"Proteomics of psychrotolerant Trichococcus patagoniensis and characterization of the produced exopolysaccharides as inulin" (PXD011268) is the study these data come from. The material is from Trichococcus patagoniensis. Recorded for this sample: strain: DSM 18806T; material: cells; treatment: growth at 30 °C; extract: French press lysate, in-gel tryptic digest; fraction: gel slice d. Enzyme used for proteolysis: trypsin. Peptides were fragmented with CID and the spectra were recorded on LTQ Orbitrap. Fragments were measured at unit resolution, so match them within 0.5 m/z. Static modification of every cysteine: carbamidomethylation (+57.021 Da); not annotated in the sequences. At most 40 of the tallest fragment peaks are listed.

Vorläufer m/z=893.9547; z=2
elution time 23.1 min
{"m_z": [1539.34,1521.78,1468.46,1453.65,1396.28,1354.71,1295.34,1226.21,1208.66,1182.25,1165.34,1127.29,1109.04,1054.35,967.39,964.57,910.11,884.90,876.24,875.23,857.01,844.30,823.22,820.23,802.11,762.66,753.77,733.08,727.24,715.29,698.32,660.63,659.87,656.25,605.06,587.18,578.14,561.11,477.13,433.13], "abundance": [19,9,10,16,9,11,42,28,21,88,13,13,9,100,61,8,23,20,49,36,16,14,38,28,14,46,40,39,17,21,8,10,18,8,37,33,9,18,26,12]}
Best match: VYAGTLQSGSYVQNATK
Estimated confidence: very strong, 99%
Other candidates: none close
Modified residues: none; Monoisotopic mass: 1785.8897 Da; Intensity explained: 77%; Bond coverage: 15 of 16; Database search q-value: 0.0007; Protein: Elongation factor G (fusA, A0A2T5IP98); Species: Trichococcus patagoniensis; Neutral mass: 1785.895 Da
Peak annotations: 433.13 y4, 561.11 y5, 587.18 b6-18, 605.06 b6, 715.29 b7-18, 727.24 y14(2+), 733.08 b7, 753.77 y15-18(2+), 762.66 y15(2+), 802.11 b8-18, 820.23 b8, 823.22 y7, 844.30 y16(2+), 884.90 precursor-18(2+), 910.11 y8, 967.39 y9, 1054.35 y10, 1127.29 b11, 1165.34 y11-17, 1182.25 y11, 1226.21 b12, 1295.34 y12, 1396.28 y13, 1453.65 y14, 1468.46 b14, 1539.34 b15